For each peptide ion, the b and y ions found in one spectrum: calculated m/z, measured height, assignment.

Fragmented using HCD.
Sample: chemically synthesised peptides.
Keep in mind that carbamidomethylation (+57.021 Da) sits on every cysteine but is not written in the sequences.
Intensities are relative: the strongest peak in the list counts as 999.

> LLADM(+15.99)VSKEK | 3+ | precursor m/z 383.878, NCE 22
147.113 20 <y1> / 227.175 100 <b2> / 276.155 10 <y2> / 369.197 70 <y6²⁺>
426.710 100 <y7²⁺> / 462.229 999 <y8²⁺> / 491.282 70 <y4> / 518.771 460 <y9²⁺>
590.351 40 <y5> / 737.386 20 <y6> / 852.413 20 <y7>

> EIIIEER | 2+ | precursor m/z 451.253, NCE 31
175.119 160 <y1> / 243.134 220 <b2> / 273.648 40 <y4²⁺> / 304.162 370 <y2>
330.190 40 <y5²⁺> / 356.218 40 <b3> / 433.204 709 <y3> / 546.288 999 <y4>
659.372 909 <y5> / 772.456 10 <y6>

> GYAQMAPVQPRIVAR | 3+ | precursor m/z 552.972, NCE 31
175.119 40 <y1> / 221.092 220 <b2> / 292.129 90 <b3> / 356.235 20 <y6²⁺>
420.188 20 <b4> / 420.264 20 <y7²⁺> / 469.798 20 <y8²⁺> / 518.325 509 <y9²⁺>
551.228 20 <b5> / 553.843 739 <y10²⁺> / 619.364 999 <y11²⁺> / 683.393 340 <y12²⁺>
718.911 370 <y13²⁺>

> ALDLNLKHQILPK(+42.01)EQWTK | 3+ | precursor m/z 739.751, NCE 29
147.113 80 <y1> / 185.128 190 <b2> / 248.160 60 <y2> / 300.155 300 <b3>
413.239 30 <b4> / 434.240 60 <y3> / 479.753 360 <y7²⁺> / 517.293 350 <b9²⁺>
527.282 30 <b5> / 536.295 110 <y8²⁺> / 562.298 60 <y4> / 573.835 250 <b10²⁺>
630.377 130 <b11²⁺> / 640.366 70 <b6> / 691.341 60 <y5> / 725.396 90 <y11²⁺>
845.986 50 <y13²⁺> / 861.446 50 <y6> / 903.007 100 <y14²⁺> / 958.499 999 <y7>
1017.063 340 <y16²⁺> / 1033.579 30 <b9> / 1071.583 230 <y8> / 1146.663 20 <b10>
1184.667 80 <y9> / 1259.747 80 <b11> / 1312.726 60 <y10>

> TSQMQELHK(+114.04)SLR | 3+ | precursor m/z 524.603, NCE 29
175.119 100 <y1> / 189.087 220 <b2> / 288.203 40 <y2> / 317.146 50 <b3>
375.235 140 <y3> / 377.720 110 <y5²⁺> / 434.262 130 <y6²⁺> / 498.783 130 <y7²⁺>
562.812 210 <y8²⁺> / 617.373 280 <y4> / 628.332 999 <y9²⁺> / 692.362 300 <y10²⁺>
735.878 420 <y11²⁺> / 754.432 240 <y5> / 867.516 100 <y6> / 996.559 120 <y7>
1124.617 70 <y8>

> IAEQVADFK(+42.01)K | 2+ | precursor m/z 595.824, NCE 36
147.113 240 <y1> / 185.128 709 <b2> / 314.171 120 <b3> / 317.218 629 <y2>
442.230 60 <b4> / 464.287 609 <y3> / 579.314 490 <y4> / 650.351 999 <y5>
749.419 659 <y6> / 877.478 140 <y7> / 1006.520 230 <y8> / 1077.557 290 <y9>

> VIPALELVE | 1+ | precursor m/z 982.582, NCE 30
148.060 34 <y1> / 213.160 90 <b2> / 247.129 56 <y2> / 310.213 45 <b3>
360.213 22 <y3> / 381.250 225 <b4> / 489.255 22 <y4> / 494.334 112 <b5>
602.340 22 <y5> / 623.376 999 <b6> / 736.460 168 <b7> / 770.429 258 <y7>
835.529 45 <b8>

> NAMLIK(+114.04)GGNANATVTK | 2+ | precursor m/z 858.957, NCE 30
147.113 50 <y1> / 186.087 190 <b2> / 248.160 190 <y2> / 317.128 619 <b3>
347.229 60 <y3> / 430.212 659 <b4> / 448.277 70 <y4> / 519.314 60 <y5>
543.296 130 <b5> / 587.812 120 <y11²⁺> / 633.357 70 <y6> / 644.354 210 <y12²⁺>
700.896 120 <y13²⁺> / 704.394 60 <y7> / 766.417 80 <y14²⁺> / 785.434 150 <b6>
801.935 140 <y15²⁺> / 818.437 30 <y8> / 875.458 180 <y9> / 932.480 999 <y10>
1013.520 30 <b9> / 1174.617 819 <y11> / 1287.702 340 <y12> / 1400.786 140 <y13>